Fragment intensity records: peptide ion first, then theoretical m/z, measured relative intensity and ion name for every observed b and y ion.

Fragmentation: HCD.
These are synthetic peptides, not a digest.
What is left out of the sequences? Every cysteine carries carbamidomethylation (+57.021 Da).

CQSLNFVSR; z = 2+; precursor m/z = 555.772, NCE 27
Ion at 175.119, int. 40 "y1"
Ion at 262.151, int. 150 "y2"
Ion at 289.096, int. 340 "b2"
Ion at 361.219, int. 120 "y3"
Ion at 376.129, int. 120 "b3"
Ion at 475.756, int. 10 "y8++"
Ion at 508.288, int. 150 "y4"
Ion at 603.255, int. 20 "b5"
Ion at 622.331, int. 350 "y5"
Ion at 735.415, int. 220 "y6"
Ion at 822.447, int. 1000 "y7"
Ion at 950.505, int. 50 "y8"

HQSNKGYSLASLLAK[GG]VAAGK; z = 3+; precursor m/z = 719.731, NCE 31
Ion at 147.113, int. 230 "y1"
Ion at 204.134, int. 330 "y2"
Ion at 266.125, int. 210 "b2"
Ion at 275.171, int. 230 "y3"
Ion at 346.208, int. 220 "y4"
Ion at 436.272, int. 130 "y8++"
Ion at 445.277, int. 240 "y5"
Ion at 451.709, int. 100 "b8++"
Ion at 492.814, int. 70 "y9++"
Ion at 508.251, int. 170 "b9++"
Ion at 543.770, int. 250 "b10++"
Ion at 587.286, int. 320 "b11++"
Ion at 595.295, int. 160 "b5"
Ion at 643.828, int. 400 "b12++"
Ion at 687.415, int. 380 "y6"
Ion at 700.370, int. 220 "b13++"
Ion at 758.452, int. 1000 "y7"
Ion at 815.379, int. 80 "b7"
Ion at 856.958, int. 80 "b15++"
Ion at 871.536, int. 770 "y8"
Ion at 906.492, int. 100 "b16++"
Ion at 942.010, int. 200 "b17++"
Ion at 946.534, int. 190 "y18++"
Ion at 984.620, int. 240 "y9"
Ion at 1010.563, int. 170 "y19++"
Ion at 1015.496, int. 170 "b9"
Ion at 1071.652, int. 550 "y10"
Ion at 1086.533, int. 100 "b10"
Ion at 1142.689, int. 280 "y11"
Ion at 1173.565, int. 80 "b11"
Ion at 1286.649, int. 80 "b12"

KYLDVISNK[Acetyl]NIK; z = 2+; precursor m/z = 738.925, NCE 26
Ion at 147.113, int. 240 "y1"
Ion at 260.197, int. 90 "y2"
Ion at 292.166, int. 260 "b2"
Ion at 374.240, int. 70 "y3"
Ion at 405.250, int. 220 "b3"
Ion at 520.277, int. 330 "b4"
Ion at 544.345, int. 60 "y4"
Ion at 619.345, int. 340 "b5"
Ion at 665.872, int. 90 "b11++"
Ion at 732.429, int. 390 "b6"
Ion at 745.420, int. 820 "y6"
Ion at 819.461, int. 50 "b7"
Ion at 858.504, int. 1000 "y7"
Ion at 957.573, int. 490 "y8"
Ion at 1072.600, int. 750 "y9"
Ion at 1103.609, int. 60 "b9"
Ion at 1185.684, int. 890 "y10"
Ion at 1217.652, int. 220 "b10"
Ion at 1330.737, int. 200 "b11"
Ion at 1348.747, int. 600 "y11"

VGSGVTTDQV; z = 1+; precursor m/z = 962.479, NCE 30
Ion at 244.129, int. 120 "b3"
Ion at 246.145, int. 350 "y2"
Ion at 301.151, int. 1000 "b4"
Ion at 361.172, int. 300 "y3"
Ion at 400.219, int. 530 "b5"
Ion at 501.267, int. 310 "b6"
Ion at 563.267, int. 460 "y5"
Ion at 717.341, int. 380 "b8"
Ion at 845.400, int. 190 "b9"

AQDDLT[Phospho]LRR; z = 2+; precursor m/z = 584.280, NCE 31
Ion at 175.119, int. 940 "y1"
Ion at 200.103, int. 1000 "b2"
Ion at 315.130, int. 210 "b3"
Ion at 331.220, int. 150 "y2"
Ion at 369.705, int. 150 "y5++"
Ion at 427.218, int. 290 "y6++"
Ion at 430.157, int. 470 "b4"
Ion at 444.304, int. 280 "y3"
Ion at 738.402, int. 270 "y5"
Ion at 968.456, int. 110 "y7"

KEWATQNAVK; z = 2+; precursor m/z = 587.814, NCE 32
Ion at 147.113, int. 360 "y1"
Ion at 246.181, int. 173 "y2"
Ion at 258.145, int. 160 "b2"
Ion at 317.218, int. 67 "y3"
Ion at 429.709, int. 133 "b7++"
Ion at 431.261, int. 133 "y4"
Ion at 444.224, int. 120 "b3"
Ion at 459.246, int. 27 "y8++"
Ion at 465.227, int. 120 "b8++"
Ion at 515.261, int. 93 "b4"
Ion at 559.320, int. 107 "y5"
Ion at 616.309, int. 53 "b5"
Ion at 660.367, int. 360 "y6"
Ion at 731.405, int. 493 "y7"
Ion at 744.367, int. 93 "b6"
Ion at 858.410, int. 133 "b7"
Ion at 917.484, int. 1000 "y8"
Ion at 929.448, int. 227 "b8"
Ion at 1028.516, int. 187 "b9"
Ion at 1046.526, int. 533 "y9"

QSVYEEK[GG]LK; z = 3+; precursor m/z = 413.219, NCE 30
Ion at 147.113, int. 770 "y1"
Ion at 216.098, int. 290 "b2"
Ion at 251.671, int. 20 "y3++"
Ion at 260.197, int. 910 "y2"
Ion at 315.166, int. 550 "b3"
Ion at 462.245, int. 190 "y6++"
Ion at 478.230, int. 190 "b4"
Ion at 502.335, int. 1000 "y3"
Ion at 607.272, int. 80 "b5"
Ion at 631.377, int. 1000 "y4"
Ion at 736.315, int. 60 "b6"
Ion at 760.420, int. 660 "y5"
Ion at 923.483, int. 310 "y6"

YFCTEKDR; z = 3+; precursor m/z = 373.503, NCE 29
Ion at 175.119, int. 524 "y1"
Ion at 290.146, int. 143 "y2"
Ion at 324.669, int. 119 "y5++"
Ion at 404.685, int. 833 "y6++"
Ion at 418.241, int. 310 "y3"
Ion at 478.219, int. 476 "y7++"
Ion at 547.283, int. 381 "y4"
Ion at 648.331, int. 1000 "y5"
Ion at 808.362, int. 286 "y6"